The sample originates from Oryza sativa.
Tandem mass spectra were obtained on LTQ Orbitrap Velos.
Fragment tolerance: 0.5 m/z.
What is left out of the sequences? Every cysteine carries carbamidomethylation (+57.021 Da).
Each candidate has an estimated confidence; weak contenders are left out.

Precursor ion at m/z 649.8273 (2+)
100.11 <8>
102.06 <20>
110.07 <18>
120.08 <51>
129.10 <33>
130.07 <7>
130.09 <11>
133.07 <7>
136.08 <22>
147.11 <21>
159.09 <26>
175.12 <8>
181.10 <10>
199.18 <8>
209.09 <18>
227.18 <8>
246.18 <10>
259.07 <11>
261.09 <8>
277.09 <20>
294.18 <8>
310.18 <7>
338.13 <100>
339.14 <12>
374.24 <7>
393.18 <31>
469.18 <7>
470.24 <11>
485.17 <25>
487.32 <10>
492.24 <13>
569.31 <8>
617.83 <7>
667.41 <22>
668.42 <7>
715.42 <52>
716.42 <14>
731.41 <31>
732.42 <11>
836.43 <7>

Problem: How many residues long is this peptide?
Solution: It has 9 residues.

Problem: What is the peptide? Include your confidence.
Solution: ILY[Phospho]IMYKFK (confidence 98%)

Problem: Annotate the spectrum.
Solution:
ion	m/z
immonium F	120.08
y1-18	129.10
immonium Y	136.08
y1	147.11
a2	199.18
b2-18	209.09
b2	227.18
y2-17	277.09
y2	294.18
b3	470.24

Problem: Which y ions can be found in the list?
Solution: y1 and y2.

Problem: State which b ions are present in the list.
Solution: b2 and b3.